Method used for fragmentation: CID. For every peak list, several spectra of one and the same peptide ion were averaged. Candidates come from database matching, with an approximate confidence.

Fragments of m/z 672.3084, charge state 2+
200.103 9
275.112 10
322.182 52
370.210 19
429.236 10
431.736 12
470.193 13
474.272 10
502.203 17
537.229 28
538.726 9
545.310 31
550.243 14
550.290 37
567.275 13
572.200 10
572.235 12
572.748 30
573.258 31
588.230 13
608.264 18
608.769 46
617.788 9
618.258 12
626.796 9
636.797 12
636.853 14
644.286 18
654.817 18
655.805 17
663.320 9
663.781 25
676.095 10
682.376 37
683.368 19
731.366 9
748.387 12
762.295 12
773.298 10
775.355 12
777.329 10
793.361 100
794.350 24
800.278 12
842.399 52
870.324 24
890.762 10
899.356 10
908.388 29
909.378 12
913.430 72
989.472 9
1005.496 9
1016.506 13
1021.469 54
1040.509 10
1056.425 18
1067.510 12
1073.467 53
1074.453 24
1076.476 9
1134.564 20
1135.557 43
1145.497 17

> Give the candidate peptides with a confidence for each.
- GAAAC(cam)AC(cam)HAWLR (firm)

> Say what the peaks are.
474.272 = y3 +WLR, 545.310 = y4 +A, 682.376 = y5 +H, 842.399 = y6 +C(cam), 913.430 = y7 +A, 1073.467 = y8 +C(cam), 537.229 = y8 2+, 572.748 = y9 2+ +A, 608.264 = y10 2+ +A, 200.103 = b3 +GAA, 502.203 = b6 +AC(cam)A, 870.324 = b9 +C(cam)HA, 1056.425 = b10 +W, 663.320 = precursor-H2O 2+, 663.781 = precursor-NH3 2+, 573.258 = y9 2+ iso1, 683.368 = y5 iso1, 1074.453 = y8 iso1